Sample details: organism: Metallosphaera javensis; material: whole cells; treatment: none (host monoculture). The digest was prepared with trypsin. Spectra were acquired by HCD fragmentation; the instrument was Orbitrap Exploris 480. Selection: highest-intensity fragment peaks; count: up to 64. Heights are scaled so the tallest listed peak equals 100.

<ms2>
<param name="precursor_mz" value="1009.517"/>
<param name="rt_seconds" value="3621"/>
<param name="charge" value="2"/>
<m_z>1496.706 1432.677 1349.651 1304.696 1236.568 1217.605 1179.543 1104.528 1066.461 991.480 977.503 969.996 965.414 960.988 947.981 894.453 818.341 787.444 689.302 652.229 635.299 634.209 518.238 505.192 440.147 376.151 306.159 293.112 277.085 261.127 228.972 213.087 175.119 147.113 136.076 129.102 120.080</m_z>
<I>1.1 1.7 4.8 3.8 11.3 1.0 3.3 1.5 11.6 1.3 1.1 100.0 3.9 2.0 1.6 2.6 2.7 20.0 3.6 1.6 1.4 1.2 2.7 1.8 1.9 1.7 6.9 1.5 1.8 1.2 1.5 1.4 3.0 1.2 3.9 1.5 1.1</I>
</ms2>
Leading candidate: NVDM(ox)LVILHDN(deam)GVYGLTK
Match confidence: very low
Other possibilities: none in contention
Neutral mass: 2017.019 Da
Labelled peaks: 147.113 -> y1, 1104.528 -> y10, 1217.605 -> y11, 129.102 -> y1-H2O, 894.453 -> y16-NH3++, 136.076 -> Y immonium